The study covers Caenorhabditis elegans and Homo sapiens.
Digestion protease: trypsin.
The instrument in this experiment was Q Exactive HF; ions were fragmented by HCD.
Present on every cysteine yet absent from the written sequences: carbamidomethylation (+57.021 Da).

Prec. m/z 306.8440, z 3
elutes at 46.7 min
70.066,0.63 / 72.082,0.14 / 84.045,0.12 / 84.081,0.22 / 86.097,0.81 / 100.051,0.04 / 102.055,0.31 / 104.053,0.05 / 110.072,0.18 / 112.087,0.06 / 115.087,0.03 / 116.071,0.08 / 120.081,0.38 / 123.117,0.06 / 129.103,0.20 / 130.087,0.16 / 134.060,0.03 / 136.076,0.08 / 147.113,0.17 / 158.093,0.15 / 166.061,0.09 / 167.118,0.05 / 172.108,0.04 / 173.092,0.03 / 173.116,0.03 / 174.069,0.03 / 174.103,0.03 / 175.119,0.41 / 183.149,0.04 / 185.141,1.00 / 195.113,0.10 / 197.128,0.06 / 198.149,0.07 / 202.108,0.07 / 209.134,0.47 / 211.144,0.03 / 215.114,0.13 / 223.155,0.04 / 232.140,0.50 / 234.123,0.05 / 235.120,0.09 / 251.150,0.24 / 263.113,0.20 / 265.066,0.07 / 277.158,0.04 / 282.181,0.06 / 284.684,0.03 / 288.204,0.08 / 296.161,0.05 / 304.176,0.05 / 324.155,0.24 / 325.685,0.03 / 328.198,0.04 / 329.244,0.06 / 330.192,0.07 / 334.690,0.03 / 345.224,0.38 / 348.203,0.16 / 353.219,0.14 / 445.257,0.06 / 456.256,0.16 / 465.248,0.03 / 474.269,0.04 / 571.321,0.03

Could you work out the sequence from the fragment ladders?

From precursor m/z 306.8440 and charge 3+, the neutral mass comes to 917.510 Da.

Take water plus a proton (19.018) as the start and read the y series from the C-terminus:
y1 175.119: +156.101 = R
y2 232.140: +57.021 = G
y3 345.224: +113.084 = L/I
y4 474.269: +129.045 = E
y5 571.321: +97.052 = P
Intact peptide (MH+) less the final y ion: 347.20 = an open gap

Beginning at a proton (1.007), read the b ions from the N-terminus:
b2 251.150: +250.143 = possibly H + L/I
b3 348.203: +97.053 = P
b4 445.257: +97.054 = P

Together the steps give (250.143 Da)PPELGR, with each open stretch written as its mass. Any L could be I.

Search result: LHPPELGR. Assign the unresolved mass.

Gap 250.143 -> LH (250.143)
The whole peptide comes to 917.508 Da, against 917.510 measured.

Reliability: high, 99%
Annotation:
ion	m/z
y1+ +R	175.119
y2+ +G	232.140
y3+ +L	345.224
y3++	173.116
y4+ +E	474.269
y5+ +P	571.321
y6++ +P	334.690
b2+ +LH	251.150
b3+ +P	348.203
b4+ +P	445.257
y1-NH3+	158.093
y2-NH3+	215.114
y3-NH3+	328.198
y4-H2O+	456.256
y5-H2O++	277.158
y6-H2O++	325.685
b3-H2O+	330.192
a2+	223.155
int(PP-CO)	167.118
int(PP)	195.113
int(HP)	235.120
int(PPE)	324.155
immonium P	70.066
immonium E-H2O	84.045
immonium L/I	86.097
immonium E	102.055
immonium H	110.072
immonium R-NH3	112.087